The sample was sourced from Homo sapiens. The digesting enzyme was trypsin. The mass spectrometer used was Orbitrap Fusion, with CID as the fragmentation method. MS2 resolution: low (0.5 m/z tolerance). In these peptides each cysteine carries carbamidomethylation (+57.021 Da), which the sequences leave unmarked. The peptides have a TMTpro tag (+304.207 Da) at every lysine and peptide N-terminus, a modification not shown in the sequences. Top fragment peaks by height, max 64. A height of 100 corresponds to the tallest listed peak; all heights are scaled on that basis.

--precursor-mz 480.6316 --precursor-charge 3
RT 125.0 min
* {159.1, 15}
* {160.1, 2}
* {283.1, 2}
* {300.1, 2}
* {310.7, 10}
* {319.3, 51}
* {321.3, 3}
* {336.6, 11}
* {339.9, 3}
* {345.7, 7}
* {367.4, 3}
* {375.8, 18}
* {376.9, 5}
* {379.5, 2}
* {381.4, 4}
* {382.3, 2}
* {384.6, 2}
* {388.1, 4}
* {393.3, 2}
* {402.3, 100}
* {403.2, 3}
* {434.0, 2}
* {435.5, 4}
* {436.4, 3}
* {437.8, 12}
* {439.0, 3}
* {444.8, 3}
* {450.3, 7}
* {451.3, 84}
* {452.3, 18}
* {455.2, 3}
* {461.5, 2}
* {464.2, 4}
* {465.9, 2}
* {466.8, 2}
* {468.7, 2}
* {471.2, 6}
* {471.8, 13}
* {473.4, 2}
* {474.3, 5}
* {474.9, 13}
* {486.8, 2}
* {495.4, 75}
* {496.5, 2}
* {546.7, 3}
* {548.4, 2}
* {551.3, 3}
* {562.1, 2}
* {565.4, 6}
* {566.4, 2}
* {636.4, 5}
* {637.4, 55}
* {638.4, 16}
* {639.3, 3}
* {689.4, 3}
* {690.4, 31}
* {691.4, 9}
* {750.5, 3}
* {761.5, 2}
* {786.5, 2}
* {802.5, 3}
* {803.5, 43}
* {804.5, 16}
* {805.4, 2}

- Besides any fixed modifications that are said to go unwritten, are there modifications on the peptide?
  None.

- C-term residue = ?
  Lysine, symbol K.

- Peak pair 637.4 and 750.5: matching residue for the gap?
  The observed gap, 113.1, agrees with the residue mass of leucine or isoleucine (L/I), 113.1.

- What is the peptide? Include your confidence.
  GISQLWK
Confidence in the match: high, 95%

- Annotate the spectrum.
  159.1 (immonium W); 319.3 (y2^2+); 336.6 (b4-H2O^2+); 345.7 (b4^2+); 375.8 (y3^2+); 402.3 (b5^2+); 451.3 (y1); 452.3 (y1 M+1); 495.4 (b6^2+); 637.4 (y2); 638.4 (y2 M+1); 690.4 (b4); 691.4 (b4 M+1); 750.5 (y3); 803.5 (b5); 804.5 (b5 M+1)

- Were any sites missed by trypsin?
  Missed sites: 0.

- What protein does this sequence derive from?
  Nuclear envelope pore membrane protein POM 121 (POM121, Q96HA1), residues 422 to 428 (not unique: other genes encoding it, 1).

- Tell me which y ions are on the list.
  y1, y2 and y3.

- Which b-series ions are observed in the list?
  b4, b5 and b6.